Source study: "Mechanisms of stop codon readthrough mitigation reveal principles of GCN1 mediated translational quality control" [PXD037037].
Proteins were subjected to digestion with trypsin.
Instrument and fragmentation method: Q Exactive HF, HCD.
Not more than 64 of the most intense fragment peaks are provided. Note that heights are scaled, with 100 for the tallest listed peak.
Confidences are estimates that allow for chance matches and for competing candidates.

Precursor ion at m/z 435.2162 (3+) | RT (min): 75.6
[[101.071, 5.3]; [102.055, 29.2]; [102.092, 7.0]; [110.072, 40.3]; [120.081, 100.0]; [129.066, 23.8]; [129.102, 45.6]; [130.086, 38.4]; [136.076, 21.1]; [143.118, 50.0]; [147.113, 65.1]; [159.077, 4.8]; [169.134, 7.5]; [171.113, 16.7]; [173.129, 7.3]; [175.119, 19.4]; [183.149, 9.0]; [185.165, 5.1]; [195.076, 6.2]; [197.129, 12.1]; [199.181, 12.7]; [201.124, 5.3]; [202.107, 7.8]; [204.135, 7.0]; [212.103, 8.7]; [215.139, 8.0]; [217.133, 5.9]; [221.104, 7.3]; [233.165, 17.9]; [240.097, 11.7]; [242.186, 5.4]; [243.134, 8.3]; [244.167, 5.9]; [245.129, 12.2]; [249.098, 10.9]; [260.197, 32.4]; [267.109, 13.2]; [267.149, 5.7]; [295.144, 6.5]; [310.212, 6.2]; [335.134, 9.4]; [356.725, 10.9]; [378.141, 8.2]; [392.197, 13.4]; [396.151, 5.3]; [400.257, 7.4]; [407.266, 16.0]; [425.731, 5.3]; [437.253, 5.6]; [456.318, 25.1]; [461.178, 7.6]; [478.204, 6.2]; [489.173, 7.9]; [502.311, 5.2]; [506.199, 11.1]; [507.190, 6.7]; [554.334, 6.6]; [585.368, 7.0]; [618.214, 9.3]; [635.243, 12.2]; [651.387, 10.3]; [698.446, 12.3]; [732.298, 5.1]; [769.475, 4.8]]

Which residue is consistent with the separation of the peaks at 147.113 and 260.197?
The match is leucine or isoleucine (L/I): gap 113.084, residue mass 113.084.

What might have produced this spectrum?
- EQEHEPFFIK	99%

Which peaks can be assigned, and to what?
- 101.07: immonium Q
- 102.06: a1
- 110.07: immonium H
- 120.08: immonium F
- 129.10: y1-H2O
- 130.09: y1-NH3
- 147.11: y1
- 204.14: y3++
- 217.13: int PF-CO
- 240.10: b2-H2O
- 242.19: y2-H2O
- 245.13: int PF
- 249.10: int EH-H2O
- 260.20: y2
- 267.11: int EH
- 267.15: int FF-CO
- 295.14: int FF
- 378.14: int EHE-H2O
- 392.20: int PFF
- 396.15: int EHE
- 407.27: y3
- 506.20: b4-H2O
- 554.33: y4
- 635.24: b5-H2O
- 651.39: y5
- 732.30: b6-H2O

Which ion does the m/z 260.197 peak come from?
Ion: y2. m/z: 260.197. Corresponds to the last 2 residues (IK), charge 1+.

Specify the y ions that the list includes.
y1, y2, y3, y4 and y5.

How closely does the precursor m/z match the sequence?
That is an error of +1.8 ppm, since the calculated m/z is 435.2154.

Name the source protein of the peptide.
Delta(5) fatty acid desaturase fat-4 (fat-4, G5EG11, Caenorhabditis elegans), residues 5 to 14.